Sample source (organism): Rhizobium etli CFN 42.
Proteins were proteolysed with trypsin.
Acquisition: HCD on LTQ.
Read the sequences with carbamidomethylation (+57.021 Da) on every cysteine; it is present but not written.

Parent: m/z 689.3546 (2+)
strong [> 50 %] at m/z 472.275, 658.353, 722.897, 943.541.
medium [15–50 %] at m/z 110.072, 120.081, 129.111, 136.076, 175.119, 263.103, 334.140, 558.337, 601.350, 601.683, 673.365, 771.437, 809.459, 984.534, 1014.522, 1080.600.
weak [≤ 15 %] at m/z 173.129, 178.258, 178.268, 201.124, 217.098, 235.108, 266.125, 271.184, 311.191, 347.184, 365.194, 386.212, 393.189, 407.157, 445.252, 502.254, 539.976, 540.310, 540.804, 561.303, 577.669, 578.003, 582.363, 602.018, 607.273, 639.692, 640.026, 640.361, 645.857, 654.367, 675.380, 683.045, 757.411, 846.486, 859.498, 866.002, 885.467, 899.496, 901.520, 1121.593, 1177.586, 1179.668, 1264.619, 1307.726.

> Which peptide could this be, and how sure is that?
ISYDQLPTAVDR, probability 0.99

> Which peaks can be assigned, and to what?
175.119 → y1
561.303 → y5
658.353 → y6
771.437 → y7
899.496 → y8
1014.522 → y9
1177.586 → y10
1264.619 → y11
201.124 → b2
607.273 → b5
173.129 → a2
407.157 → int. YDQ
136.076 → immonium Y

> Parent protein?
L-arabinose-binding periplasmic protein (RHE_CH03695, Q2K3Y6), residues 163 to 174.

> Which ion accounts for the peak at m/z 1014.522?
The ion observed at m/z 1014.522 is y9. It represents the last 9 residues (DQLPTAVDR), charge 1+.

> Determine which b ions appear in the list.
b2 and b5.

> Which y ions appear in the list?
y1, y5, y6, y7, y8, y9, y10 and y11.